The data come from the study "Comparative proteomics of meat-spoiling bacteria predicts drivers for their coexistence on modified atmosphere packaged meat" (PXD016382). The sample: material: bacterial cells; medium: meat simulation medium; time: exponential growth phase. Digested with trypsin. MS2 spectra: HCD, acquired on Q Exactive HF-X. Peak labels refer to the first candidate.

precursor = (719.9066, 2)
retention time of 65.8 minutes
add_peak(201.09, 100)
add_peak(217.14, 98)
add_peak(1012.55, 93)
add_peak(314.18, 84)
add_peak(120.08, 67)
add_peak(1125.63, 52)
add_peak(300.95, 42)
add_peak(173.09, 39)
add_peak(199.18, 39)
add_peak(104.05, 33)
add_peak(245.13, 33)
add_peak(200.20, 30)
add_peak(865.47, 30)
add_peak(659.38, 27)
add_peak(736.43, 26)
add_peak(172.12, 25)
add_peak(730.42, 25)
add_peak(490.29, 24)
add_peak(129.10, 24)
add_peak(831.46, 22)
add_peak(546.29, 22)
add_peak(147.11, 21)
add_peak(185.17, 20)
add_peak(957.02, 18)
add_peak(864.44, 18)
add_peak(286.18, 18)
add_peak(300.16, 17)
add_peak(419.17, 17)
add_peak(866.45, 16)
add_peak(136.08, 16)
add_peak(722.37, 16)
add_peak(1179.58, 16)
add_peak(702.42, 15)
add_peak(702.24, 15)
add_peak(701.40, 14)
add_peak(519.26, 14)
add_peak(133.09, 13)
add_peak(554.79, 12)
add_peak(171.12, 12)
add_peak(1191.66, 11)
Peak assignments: y1 (147.11), y4 (490.29), y6 (736.43), y7 (865.47), y8 (1012.55), y9 (1125.63), b2 (201.09), b3 (314.18), b10 (1179.58), y1-18 (129.10), a2 (173.09), a3 (286.18), immonium F (120.08)
Candidate: AEIIFEFVTELK - 99%
Molecular formula: C69H107N13O20
Calculated mass: 1437.7755 Da
Precursor mass error: +16.1 ppm
Bond coverage: 8 of 11
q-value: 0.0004
Taxon: Carnobacterium maltaromaticum
Measured neutral mass: 1437.799 Da
Stretches of unproven order: A1-E2, F7-V8, T9-E10